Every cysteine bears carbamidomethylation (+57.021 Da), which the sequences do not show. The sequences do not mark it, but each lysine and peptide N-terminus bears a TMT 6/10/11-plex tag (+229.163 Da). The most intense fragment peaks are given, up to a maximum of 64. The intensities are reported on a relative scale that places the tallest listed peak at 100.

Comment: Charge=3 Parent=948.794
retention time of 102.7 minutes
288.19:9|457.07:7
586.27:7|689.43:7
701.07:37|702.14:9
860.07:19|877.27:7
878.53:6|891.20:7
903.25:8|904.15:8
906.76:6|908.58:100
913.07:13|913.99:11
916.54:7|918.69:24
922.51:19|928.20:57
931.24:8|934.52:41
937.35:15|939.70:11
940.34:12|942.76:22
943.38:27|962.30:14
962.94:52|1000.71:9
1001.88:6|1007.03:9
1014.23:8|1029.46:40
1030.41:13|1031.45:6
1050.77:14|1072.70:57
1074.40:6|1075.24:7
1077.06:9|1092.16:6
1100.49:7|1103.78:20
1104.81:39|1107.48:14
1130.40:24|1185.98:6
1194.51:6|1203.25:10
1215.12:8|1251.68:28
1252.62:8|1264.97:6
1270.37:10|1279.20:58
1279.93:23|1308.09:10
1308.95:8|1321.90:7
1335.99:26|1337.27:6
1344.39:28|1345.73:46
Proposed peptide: LNEDMACSVAGITSDANVLTNELR plus a sodium ion in place of a proton (+21.982 Da), site not determined 0.40
Assigned peaks: 288.19 (y2) | 1029.46 (y9) | 1007.03 (y19(2+)) | 1072.70 (y20(2+)) | 1130.40 (y21(2+)) | 1194.51 (y22(2+)) | 1251.68 (y23(2+)) | 586.27 (b3) | 903.25 (b6) | 908.58 (b15(2+)) | 1050.77 (b18(2+)) | 1107.48 (b19(2+)) | 1279.20 (b22(2+)) | 1335.99 (b23(2+)) | 1270.37 (b22-H2O(2+)) | 942.76 (p-H2O(3+)) | 1030.41 (y9 M+1)

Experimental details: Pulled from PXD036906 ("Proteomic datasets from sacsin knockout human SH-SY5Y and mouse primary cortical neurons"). Species sampled: Mus musculus. The sample was digested using trypsin. For these spectra the fragmentation method was CID. Expect fragment mass errors of up to 0.5 m/z.